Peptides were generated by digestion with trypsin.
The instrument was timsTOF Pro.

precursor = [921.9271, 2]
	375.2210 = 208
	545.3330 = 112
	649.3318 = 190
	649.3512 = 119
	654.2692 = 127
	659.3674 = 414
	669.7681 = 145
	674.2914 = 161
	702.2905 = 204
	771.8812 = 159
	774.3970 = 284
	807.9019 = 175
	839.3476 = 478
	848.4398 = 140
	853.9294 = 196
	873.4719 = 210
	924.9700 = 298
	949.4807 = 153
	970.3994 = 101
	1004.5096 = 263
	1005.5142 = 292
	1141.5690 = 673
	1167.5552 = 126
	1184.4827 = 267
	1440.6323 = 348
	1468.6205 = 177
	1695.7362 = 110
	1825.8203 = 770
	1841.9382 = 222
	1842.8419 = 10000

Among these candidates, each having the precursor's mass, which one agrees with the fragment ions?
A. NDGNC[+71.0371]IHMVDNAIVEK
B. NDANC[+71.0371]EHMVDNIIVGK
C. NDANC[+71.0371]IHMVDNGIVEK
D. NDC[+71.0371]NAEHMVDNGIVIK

C
The b and y ion matches total 2 for A, 1 for B, 13 for C and 0 for D.

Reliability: 99%
Marked peaks: y3 at 375.22, y5 at 545.33, y6 at 659.37, b12-NH3 2+ at 669.77, a6 at 674.29, b6 at 702.29, y13 2+ at 771.88, y7 at 774.40, b7 at 839.35, y8 at 873.47, b8 at 970.40, y9 at 1004.51, y9 iso1 at 1005.51, y10 at 1141.57, b10 at 1184.48, a13 at 1440.63, b13 at 1468.62, precursor at 1842.84